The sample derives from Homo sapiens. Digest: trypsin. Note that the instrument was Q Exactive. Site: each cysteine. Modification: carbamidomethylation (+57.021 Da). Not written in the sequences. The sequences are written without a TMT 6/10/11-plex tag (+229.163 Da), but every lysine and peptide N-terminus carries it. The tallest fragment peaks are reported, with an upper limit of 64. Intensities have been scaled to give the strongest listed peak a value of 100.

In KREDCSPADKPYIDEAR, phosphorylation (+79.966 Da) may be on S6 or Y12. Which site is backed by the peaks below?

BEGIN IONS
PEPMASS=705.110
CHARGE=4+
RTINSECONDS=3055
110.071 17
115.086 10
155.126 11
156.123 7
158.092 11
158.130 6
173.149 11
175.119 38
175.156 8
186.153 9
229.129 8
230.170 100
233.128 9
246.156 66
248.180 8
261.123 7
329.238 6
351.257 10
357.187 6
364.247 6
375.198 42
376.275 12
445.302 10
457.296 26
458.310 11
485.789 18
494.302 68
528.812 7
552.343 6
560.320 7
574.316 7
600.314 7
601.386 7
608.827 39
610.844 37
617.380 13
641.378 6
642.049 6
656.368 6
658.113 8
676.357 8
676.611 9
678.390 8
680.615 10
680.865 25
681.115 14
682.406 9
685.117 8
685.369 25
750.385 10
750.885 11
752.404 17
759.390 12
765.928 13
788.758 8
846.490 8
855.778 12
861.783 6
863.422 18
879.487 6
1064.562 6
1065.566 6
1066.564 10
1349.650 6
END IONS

The modified site is S6, giving KREDCS(+79.97)PADKPYIDEAR. A fit to y8++ at 610.844, y11++ at 752.404 and y7 at 863.422 is obtained with S6 and not with Y12.

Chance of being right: 99%
Peak annotations: 230.170 (intact tag) | 494.302 (b4++) | 246.156 (y2) | 375.198 (y3) | 608.827 (b6-H3PO4++) | 175.119 (y1) | 610.844 (y8++) | 680.865 (precursor-H3PO4++++ iso1) | 863.422 (y7) | 485.789 (b4-NH3++) | 752.404 (y11++) | 681.115 (precursor-H3PO4++++ iso2) | 158.092 (y1-NH3) | 750.885 (b9-H3PO4++ iso1) | 680.615 (precursor-H3PO4++++) | 750.385 (b9-H3PO4++) | 233.128 (PY-CO internal) | 229.129 (y2-NH3) | 574.316 (b5++) | 261.123 (PY internal) | 357.187 (y3-H2O) | 641.378 (PADK internal)